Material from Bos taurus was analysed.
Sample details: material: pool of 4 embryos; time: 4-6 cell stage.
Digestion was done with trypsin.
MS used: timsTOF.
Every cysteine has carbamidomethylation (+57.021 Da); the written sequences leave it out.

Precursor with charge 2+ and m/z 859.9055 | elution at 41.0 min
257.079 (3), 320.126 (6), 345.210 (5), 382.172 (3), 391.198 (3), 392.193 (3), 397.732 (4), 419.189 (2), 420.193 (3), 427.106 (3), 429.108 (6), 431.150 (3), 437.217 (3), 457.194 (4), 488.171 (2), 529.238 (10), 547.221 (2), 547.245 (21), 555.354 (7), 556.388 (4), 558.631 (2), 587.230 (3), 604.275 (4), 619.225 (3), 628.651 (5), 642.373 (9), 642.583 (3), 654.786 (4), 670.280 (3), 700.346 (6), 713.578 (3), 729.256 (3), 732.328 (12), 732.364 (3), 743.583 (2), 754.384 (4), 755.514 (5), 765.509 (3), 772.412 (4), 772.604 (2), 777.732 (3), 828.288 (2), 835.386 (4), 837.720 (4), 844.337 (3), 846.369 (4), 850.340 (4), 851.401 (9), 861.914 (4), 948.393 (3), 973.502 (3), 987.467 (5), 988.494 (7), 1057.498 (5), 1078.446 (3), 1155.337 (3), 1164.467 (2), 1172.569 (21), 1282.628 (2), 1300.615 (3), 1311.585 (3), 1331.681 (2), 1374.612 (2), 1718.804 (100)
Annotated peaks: 345.210 [y3 +PTK]; 555.354 [y5 +PL]; 642.373 [y6 +S]; 1172.569 [y11]; 1300.615 [y12 +Q]; 700.346 [y13++ +V]; 320.126 [b3 +FGD]; 419.189 [b4 +V]; 547.245 [b5 +Q]; 604.275 [b6 +G]; 732.328 [b7 +Q]; 948.393 [b9 +ES]; 1164.467 [b11 +ES]; 1374.612 [b13 +PL]; 754.384 [y7-NH3]; 1282.628 [y12-H2O]; 529.238 [b5-H2O]; 587.230 [b6-NH3]; 844.337 [b8-NH3]; 851.401 [prec-NH3++]; 1718.804 [prec]
Peptide call: FGDVQGQESESPLPTK, very strong
Error: -11.3 ppm | Bond coverage: 9 of 15 | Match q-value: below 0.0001 | Source protein: Deubiquitinating protein VCPIP1 (VCPIP1, E1BCH9) | Position in protein: 677-692 | Species: Bos taurus